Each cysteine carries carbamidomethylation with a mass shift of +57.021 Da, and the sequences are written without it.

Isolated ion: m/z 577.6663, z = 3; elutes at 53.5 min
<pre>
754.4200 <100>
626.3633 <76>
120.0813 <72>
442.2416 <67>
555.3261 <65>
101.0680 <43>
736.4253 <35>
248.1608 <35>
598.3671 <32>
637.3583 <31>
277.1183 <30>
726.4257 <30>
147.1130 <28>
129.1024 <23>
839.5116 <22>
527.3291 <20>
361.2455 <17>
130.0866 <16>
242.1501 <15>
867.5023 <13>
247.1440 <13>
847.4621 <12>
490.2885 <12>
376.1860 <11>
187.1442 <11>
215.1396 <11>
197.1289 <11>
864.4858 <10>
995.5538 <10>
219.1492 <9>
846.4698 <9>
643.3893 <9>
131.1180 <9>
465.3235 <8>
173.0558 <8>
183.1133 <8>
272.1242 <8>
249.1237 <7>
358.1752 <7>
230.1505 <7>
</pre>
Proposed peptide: IRGDIAQLQVFEITK
Certainty: 0.99
Elemental formula: C78H131N21O23; Error: +2.5 ppm
Peak identities: 120.0813 -> immonium F, 129.1024 -> y1-H2O, 130.0866 -> y1-NH3, 147.1130 -> y1, 173.0558 -> internal GD, 187.1442 -> internal IT-CO, 197.1289 -> internal IT-H2O, 215.1396 -> internal IT, 219.1492 -> internal VF-CO, 230.1505 -> y2-H2O, 242.1501 -> internal QL, 247.1440 -> internal VF, 248.1608 -> y2, 249.1237 -> internal FE-CO, 277.1183 -> internal FE, 358.1752 -> internal VFE-H2O, 361.2455 -> y3, 376.1860 -> internal VFE, 442.2416 -> b4, 490.2885 -> y4, 527.3291 -> a5, 555.3261 -> b5, 598.3671 -> a6, 626.3633 -> b6, 637.3583 -> y5, 726.4257 -> a7, 736.4253 -> y6, 754.4200 -> b7, 839.5116 -> a8, 846.4698 -> y7-H2O, 847.4621 -> y7-NH3, 864.4858 -> y7, 867.5023 -> b8

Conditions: Experimental condition: organism: Treponema pedis; material: cell pellet. Peptides were generated by digestion with trypsin. Note that the instrument was Q Exactive.